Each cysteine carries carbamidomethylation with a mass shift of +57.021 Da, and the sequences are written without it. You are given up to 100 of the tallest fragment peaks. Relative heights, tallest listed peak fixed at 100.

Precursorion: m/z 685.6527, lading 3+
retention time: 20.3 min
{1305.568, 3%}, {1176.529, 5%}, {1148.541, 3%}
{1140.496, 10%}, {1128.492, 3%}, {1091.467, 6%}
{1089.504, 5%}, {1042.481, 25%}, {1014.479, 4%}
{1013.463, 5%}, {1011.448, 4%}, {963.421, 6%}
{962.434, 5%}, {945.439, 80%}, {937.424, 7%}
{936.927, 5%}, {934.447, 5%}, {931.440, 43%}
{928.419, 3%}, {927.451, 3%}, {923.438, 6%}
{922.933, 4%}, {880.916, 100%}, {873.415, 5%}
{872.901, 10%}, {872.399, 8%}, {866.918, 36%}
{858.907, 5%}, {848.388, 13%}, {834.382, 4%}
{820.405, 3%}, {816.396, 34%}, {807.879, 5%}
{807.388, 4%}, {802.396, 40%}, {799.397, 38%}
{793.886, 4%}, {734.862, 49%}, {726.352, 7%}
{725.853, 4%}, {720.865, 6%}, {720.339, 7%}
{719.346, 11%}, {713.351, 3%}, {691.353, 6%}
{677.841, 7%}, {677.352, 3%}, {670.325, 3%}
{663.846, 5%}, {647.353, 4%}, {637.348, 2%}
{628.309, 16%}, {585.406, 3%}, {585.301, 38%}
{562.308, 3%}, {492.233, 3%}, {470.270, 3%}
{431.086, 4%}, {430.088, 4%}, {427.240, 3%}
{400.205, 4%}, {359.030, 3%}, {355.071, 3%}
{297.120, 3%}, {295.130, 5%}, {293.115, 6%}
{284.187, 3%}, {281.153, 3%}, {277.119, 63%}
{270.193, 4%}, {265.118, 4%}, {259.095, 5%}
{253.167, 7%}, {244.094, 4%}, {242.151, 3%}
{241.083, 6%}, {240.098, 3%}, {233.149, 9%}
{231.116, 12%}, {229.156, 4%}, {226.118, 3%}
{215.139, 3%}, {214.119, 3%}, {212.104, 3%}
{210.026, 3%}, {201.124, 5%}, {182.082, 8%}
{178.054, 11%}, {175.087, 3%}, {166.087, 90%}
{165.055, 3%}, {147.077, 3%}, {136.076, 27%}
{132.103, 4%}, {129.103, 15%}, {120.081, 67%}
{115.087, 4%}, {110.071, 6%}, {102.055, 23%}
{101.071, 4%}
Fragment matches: {"166.087": "y1 +F", "295.130": "y2 +E", "1013.463": "y8", "1128.492": "y9 +D", "270.193": "b2 +IR", "470.270": "b4 +EA", "585.301": "b5 +D", "799.397": "b7 +VD", "400.205": "b7 2+", "927.451": "b8 +Q", "1042.481": "b9 +D", "628.309": "b11 2+ +GR", "677.841": "b12 2+ +V", "734.862": "b13 2+ +N", "816.396": "b14 2+ +Y", "880.916": "b15 2+ +E", "945.439": "b16 2+ +E", "277.119": "y2-H2O", "962.434": "y16-H2O 2+", "253.167": "b2-NH3", "725.853": "b13-H2O 2+", "726.352": "b13-NH3 2+", "807.388": "b14-H2O 2+", "807.879": "b14-NH3 2+", "872.399": "b15-NH3 2+", "936.927": "b16-NH3 2+", "214.119": "int(VN)", "241.083": "int(EE-H2O)", "244.094": "int(DQ)", "259.095": "int(EE)", "265.118": "int(YE-CO)", "293.115": "int(YE)", "427.240": "int(GRVN)", "101.071": "imm Q", "102.055": "imm E", "120.081": "imm F", "136.076": "imm Y", "872.901": "b15-NH3 2+ iso1", "937.424": "b16-NH3 2+ iso1"}
ID: IREADVDQDGRVNYEEF [near certain, 99%]
PTMs: none
Elemental formula: C87H131N25O33
Precursor error: +1.0 ppm
Cleavages seen: 12 of 16
Protein's organism: Homo sapiens
Peptide ends: one end was not made by the enzyme
Order taken from the database: I1-R2, E3-A4, V6-D7, G10-R11

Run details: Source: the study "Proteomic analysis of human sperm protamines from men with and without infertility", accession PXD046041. This one is from Homo sapiens. Sample details: material: sperm; extract: acid-extracted protamines, gel bands of protamine 1 and 2. Digestion protease: chymotrypsin. The data come from Orbitrap Fusion Lumos.